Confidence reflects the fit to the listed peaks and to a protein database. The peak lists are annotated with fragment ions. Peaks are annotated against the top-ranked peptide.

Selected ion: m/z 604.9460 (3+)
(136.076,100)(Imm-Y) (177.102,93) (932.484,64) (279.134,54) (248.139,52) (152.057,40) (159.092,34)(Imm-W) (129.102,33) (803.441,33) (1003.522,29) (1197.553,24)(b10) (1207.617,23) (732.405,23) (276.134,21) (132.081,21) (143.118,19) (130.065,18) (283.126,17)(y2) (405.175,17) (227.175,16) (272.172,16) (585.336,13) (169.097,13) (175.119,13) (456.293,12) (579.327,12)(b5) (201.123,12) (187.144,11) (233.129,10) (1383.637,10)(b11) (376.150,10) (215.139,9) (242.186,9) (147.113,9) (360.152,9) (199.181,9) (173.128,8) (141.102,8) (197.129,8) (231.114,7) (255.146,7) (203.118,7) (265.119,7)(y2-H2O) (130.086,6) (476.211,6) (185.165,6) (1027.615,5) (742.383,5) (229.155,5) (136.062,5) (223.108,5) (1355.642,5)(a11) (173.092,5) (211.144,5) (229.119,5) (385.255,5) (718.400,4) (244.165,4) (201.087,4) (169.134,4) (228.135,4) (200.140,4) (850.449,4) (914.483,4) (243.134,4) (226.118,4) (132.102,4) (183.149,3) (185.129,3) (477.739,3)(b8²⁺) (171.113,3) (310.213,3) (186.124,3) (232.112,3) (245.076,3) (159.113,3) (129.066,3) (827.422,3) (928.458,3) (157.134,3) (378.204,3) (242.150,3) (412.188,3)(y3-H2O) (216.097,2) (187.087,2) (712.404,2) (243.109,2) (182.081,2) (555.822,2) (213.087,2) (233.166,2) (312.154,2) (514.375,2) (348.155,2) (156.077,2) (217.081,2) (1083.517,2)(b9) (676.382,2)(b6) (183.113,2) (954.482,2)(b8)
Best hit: HKELAPYDENWFYT (moderate)
Measured neutral mass: 1811.816 Da

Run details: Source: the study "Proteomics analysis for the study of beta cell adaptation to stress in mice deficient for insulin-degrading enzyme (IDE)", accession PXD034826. The analysed material came from Mus musculus. The peptides come from proteins digested with trypsin. MS instrument: timsTOF. Multiply charged fragments may be listed at their singly charged m/z, since the data were charge-deconvoluted.